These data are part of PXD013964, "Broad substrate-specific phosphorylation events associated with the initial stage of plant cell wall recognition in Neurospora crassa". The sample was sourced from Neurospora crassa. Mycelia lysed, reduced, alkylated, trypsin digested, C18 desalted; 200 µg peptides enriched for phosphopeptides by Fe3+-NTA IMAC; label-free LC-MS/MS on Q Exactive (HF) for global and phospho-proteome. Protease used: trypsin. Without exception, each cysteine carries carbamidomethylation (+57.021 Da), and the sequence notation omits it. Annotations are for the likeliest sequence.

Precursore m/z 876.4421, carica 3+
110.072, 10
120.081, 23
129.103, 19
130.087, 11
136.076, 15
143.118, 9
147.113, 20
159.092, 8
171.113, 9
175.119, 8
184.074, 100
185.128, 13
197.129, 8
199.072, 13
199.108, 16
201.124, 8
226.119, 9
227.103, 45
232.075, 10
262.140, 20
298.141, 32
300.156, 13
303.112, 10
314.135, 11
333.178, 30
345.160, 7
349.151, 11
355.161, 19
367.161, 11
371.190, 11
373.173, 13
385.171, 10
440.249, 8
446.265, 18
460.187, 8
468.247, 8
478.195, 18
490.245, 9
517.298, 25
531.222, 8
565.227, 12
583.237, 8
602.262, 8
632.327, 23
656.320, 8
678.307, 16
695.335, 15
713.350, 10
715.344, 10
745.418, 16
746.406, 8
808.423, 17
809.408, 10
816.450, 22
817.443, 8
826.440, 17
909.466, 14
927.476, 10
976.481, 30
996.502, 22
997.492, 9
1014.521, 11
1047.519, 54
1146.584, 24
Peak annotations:
129.103  y1-H2O
130.087  y1-NH3
143.118  int GL-CO
147.113  y1
171.113  int GL
185.128  int AL
199.108  int PE-CO
201.124  int SL
226.119  b2
227.103  int PE
232.075  int AC
262.140  y2
298.141  int PEA
300.156  int ALD
303.112  int ACA
314.135  int SPE
333.178  y3
345.160  int CAL
355.161  int PEAG
367.161  b4-NH3
385.171  int PASE
446.265  y4
460.187  int CALD
468.247  int PEAGL
517.298  y5
583.237  b6-NH3
632.327  y6
695.335  b7-H2O
713.350  b7
745.418  y7
808.423  b8-H2O
809.408  b8-NH3
816.450  y8
826.440  b8
909.466  b9-H2O
927.476  b9
976.481  y9
996.502  b10-H2O
997.492  b10-NH3
1014.521  b10
1047.519  y10
1146.584  y11
Putative peptide: QPASESLLTSPEAGLVACALDALADK
How sure: 0.99
Formula: C112H187N29O41S; Explained intensity: 68%; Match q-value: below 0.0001; Precursor neutral mass: 2626.304 Da; Residues the ladder does not order: Q1-P2, A3-L7, P11-L15